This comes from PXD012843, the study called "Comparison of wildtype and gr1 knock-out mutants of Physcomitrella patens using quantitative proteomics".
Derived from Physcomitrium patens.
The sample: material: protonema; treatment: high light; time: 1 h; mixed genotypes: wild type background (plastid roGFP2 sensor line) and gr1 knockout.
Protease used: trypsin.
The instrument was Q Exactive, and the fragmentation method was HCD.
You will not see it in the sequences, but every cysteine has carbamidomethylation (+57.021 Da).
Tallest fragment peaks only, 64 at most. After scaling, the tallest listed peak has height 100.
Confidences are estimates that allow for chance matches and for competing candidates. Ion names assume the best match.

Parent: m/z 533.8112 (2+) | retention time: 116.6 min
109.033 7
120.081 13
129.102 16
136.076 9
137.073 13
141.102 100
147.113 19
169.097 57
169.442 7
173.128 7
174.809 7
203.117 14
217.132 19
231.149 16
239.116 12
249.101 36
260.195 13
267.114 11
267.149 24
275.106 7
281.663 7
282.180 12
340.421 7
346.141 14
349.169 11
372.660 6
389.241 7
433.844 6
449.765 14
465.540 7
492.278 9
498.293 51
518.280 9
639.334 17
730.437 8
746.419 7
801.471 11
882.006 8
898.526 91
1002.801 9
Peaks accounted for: 147.11 = y1 +K; 260.20 = y2 +L; 389.24 = y3 +E; 518.28 = y4 +E; 730.44 = y6 +LV; 801.47 = y7 +A; 898.53 = y8 +P; 449.77 = y8++; 498.29 = y9++ +P; 169.10 = b2 +AP; 129.10 = y1-H2O; 141.10 = a2; 282.18 = internal PAL; 639.33 = internal PALVEE
Peptide: APPALVEELK - firm
Calculated monoisotopic mass: 1065.6070 Da
Mass error: +0.8 ppm
Share of listed intensity explained: 59%
Bond coverage: 8 of 9
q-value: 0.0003
Protein match: Uncharacterized protein (LOC112285932, A0A2K1K6D3)
Position in protein: 1188-1197
Organism: Physcomitrium patens
Observed mass: 1065.608 Da